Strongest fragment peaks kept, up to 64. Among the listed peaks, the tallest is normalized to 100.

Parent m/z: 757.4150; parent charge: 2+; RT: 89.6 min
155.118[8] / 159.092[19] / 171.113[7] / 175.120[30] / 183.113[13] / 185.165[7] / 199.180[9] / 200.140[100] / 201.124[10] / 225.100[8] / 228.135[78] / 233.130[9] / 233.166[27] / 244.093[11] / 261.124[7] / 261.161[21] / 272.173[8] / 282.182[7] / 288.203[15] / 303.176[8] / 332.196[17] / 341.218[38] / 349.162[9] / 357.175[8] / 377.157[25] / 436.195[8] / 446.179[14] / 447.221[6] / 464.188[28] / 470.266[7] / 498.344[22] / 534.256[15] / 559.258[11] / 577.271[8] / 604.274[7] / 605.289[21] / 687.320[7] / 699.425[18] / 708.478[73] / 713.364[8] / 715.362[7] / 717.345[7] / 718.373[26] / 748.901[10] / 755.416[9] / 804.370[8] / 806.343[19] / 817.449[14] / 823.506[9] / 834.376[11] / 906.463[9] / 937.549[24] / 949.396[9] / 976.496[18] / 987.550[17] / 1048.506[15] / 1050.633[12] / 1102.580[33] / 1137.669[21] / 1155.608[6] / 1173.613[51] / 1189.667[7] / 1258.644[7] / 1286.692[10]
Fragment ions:
- 200.14: a2
- 228.14: b2
- 1173.61: y12
- 341.22: b3
- 1102.58: y11
- 718.37: y7
- 605.29: y6
- 332.20: y3
- 987.55: y10
- 534.26: y5
- 817.45: y8
- 244.09: AN(deam)G internal
- 1286.69: y13
- 748.90: parent-NH3(2+)
- 447.22: y4
- 1155.61: y12-H2O
Matches:
  NLIAN(deam)GLVLASDGQK, probability 0.99
PTMs: deamidation on N5 | Precursor error: +0.4 ppm | Bonds covered: 10 of 14 | Protein: Isoleucine--tRNA ligase, cytoplasmic (A0A8R2ANA7) | Species: Bombyx mori | Neutral mass: 1512.815 Da

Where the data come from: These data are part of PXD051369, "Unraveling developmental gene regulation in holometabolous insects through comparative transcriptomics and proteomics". Origin (species): Bombyx mori. The sample: material: whole animal; time: egg, freshly laid (white); stage: egg. Proteolytic enzyme: trypsin. The instrument in this experiment was Orbitrap Exploris 480; ions were fragmented by HCD.